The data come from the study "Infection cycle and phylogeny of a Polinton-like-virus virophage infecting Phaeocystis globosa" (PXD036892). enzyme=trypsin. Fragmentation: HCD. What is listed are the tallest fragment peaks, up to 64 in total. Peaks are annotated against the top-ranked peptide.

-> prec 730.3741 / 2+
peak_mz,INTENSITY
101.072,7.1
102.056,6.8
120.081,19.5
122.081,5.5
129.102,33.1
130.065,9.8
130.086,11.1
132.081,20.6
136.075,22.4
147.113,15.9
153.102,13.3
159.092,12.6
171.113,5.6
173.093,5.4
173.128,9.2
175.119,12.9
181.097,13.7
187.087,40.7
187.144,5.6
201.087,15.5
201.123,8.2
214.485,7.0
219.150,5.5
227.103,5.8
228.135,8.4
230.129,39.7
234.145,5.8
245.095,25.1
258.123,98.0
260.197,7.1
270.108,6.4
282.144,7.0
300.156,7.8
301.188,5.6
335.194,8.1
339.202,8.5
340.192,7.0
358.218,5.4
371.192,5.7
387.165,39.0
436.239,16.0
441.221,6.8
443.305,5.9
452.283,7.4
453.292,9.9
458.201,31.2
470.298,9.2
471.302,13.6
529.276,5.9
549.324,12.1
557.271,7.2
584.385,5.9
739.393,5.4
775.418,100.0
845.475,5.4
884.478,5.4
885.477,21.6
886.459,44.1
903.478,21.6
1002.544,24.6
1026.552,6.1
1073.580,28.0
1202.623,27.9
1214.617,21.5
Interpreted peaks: none
Best hit: not identified
Neutral mass: 1458.734 Da